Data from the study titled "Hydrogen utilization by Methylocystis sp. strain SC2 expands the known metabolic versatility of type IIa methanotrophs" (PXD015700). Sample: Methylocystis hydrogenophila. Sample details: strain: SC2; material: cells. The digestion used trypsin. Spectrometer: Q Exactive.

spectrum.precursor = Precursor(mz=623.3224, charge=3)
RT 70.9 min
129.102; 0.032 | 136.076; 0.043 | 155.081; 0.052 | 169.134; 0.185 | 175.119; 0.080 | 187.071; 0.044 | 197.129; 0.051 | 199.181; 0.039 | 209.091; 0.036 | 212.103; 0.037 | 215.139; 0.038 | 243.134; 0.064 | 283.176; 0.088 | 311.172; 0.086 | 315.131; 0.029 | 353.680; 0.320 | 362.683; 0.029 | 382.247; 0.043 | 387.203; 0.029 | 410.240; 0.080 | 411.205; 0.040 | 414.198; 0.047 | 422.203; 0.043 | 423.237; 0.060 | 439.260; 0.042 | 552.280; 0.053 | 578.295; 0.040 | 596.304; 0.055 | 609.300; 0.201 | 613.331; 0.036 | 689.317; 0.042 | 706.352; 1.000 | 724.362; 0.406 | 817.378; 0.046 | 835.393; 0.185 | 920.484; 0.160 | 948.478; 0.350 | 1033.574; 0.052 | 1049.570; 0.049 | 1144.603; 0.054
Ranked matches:
  GPGVVGEQPVLEPGETFR [secure, 99%]
Modified residues: none
Precursor error: -1.2 ppm
Cleavages seen: 13 of 17
Observed mass: 1866.945 Da
Residues the ladder does not order: G1-P2, G6-E7, P9-V10, T16-F17
Peaks accounted for:
y1	175.119
y3	423.237
y4	552.280
y5	609.300
y6	706.352
y6 2+	353.680
y7	835.393
y8	948.478
y10	1144.603
b2	155.081
b3	212.103
b4	311.172
b5	410.240
b7	596.304
b8	724.362
b10	920.484
b11	1033.574
y7-H2O	817.378
b7-H2O	578.295
a4	283.176
a5	382.247
internal PV-CO	169.134
internal GE	187.071
internal PV	197.129
internal LE-CO	215.139
internal LE	243.134
internal GEQ	315.131
internal VGEQ	414.198